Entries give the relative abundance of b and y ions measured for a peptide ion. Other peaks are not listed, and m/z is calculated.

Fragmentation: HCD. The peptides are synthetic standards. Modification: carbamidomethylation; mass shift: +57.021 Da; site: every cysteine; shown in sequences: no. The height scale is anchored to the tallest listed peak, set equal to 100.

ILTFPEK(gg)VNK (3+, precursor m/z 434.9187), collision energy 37
147.1128/27 <y1>
227.1754/50 <b2>
261.1557/59 <y2>
328.2231/16 <b3>
360.2242/38 <y3>
414.7323/86 <y6^2>
475.2915/2 <b4>
488.2665/4 <y7^2>
602.3621/58 <y4>
701.3868/2 <b6>
731.4046/34 <y5>
828.4574/100 <y6>
975.5258/8 <y7>
1076.5735/2 <y8>

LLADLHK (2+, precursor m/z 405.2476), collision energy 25
147.1128/2 <y1>
227.1754/24 <b2>
284.1717/8 <y2>
292.1635/2 <y5^2>
348.7056/9 <y6^2>
397.2558/12 <y3>
413.2395/1 <b4>
512.2827/7 <y4>
583.3198/100 <y5>
696.4039/32 <y6>

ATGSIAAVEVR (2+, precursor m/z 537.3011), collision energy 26
173.0921/23 <b2>
175.1190/3 <y1>
274.1874/8 <y2>
317.1456/16 <b4>
379.2320/3 <y7^2>
403.2299/14 <y3>
430.2296/9 <b5>
451.2587/1 <y9^2>
501.2667/4 <b6>
501.7826/5 <y10^2>
502.2984/22 <y4>
572.3038/2 <b7>
573.3355/44 <y5>
644.3726/100 <y6>
757.4567/24 <y7>
844.4887/9 <y8>
901.5101/45 <y9>

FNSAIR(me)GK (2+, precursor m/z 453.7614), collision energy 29
147.1128/8 <y1>
204.1343/3 <y2>
262.1186/35 <b2>
323.2057/10 <y6^2>
349.1506/5 <b3>
374.2510/9 <y3>
380.2272/23 <y7^2>
487.3351/24 <y4>
558.3722/27 <y5>
645.4042/100 <y6>
759.4471/33 <y7>

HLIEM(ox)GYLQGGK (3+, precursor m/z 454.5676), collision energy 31
131.0815/5 <y3^2>
147.1128/35 <y1>
204.1343/14 <y2>
247.1421/3 <b4^2>
251.1503/50 <b2>
251.6528/5 <y5^2>
261.1557/64 <y3>
320.6598/32 <b5^2>
364.2343/42 <b3>
389.2143/36 <y4>
493.2769/74 <b4>
502.2984/100 <y5>
640.3123/13 <b5>
665.3617/17 <y6>
697.3338/53 <b6>
722.3832/50 <y7>
860.3971/8 <b7>

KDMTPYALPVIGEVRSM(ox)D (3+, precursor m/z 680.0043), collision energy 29
134.0448/5 <y1>
244.1292/4 <b2>
368.1122/2 <y3>
368.6703/2 <b6^2>
375.1697/2 <b3>
404.1889/11 <b7^2>
460.7310/11 <b8^2>
461.7186/11 <y8^2>
476.2173/6 <b4>
509.2573/19 <b9^2>
524.2133/9 <y4>
558.7916/4 <b10^2>
559.7792/48 <y10^2>
573.2701/5 <b5>
616.3212/5 <y11^2>
623.2817/17 <y5>
736.3334/11 <b6>
752.3243/16 <y6>
807.3705/46 <b7>
809.3458/100 <y7>
835.9504/2 <b15^2>
920.4546/77 <b8>
922.4299/59 <y8>
1021.4983/11 <y9>
1116.5758/32 <b10>
1118.5510/31 <y10>
1229.6599/2 <b11>

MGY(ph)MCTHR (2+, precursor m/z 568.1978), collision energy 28
175.1190/54 <y1>
189.0692/18 <b2>
312.1779/19 <y2>
352.6520/4 <y5^2>
413.2256/23 <y3>
432.0989/49 <b3>
474.1668/27 <y6^2>
502.6776/100 <y7^2>
563.1393/11 <b4>
573.2562/44 <y4>
704.2967/43 <y5>
723.1700/4 <b5>
947.3264/34 <y6>
1004.3478/72 <y7>

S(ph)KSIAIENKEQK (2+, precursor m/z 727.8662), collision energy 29
147.1128/10 <y1>
275.1714/12 <y2>
296.1006/14 <b2>
404.2140/12 <y3>
580.3195/21 <y10^2>
644.3670/18 <y11^2>
646.3519/22 <y5>
775.3945/48 <y6>
888.4785/52 <y7>
959.5156/100 <y8>
1072.5997/72 <y9>
1159.6317/61 <y10>

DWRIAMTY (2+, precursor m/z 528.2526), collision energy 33
182.0812/100 <y1>
283.1288/55 <y2>
302.1135/3 <b2>
437.7156/4 <b7^2>
458.2146/25 <b3>
571.2987/16 <b4>
642.3358/64 <b5>
754.3916/14 <y6>
773.3763/77 <b6>
874.4240/40 <b7>

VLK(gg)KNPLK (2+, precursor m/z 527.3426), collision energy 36
147.1128/100 <y1>
213.1598/23 <b2>
357.2496/50 <y3>
455.2976/38 <b3>
471.2926/37 <y4>
477.8084/58 <y7^2>
599.3875/63 <y5>
697.4355/22 <b5>
841.5254/48 <y6>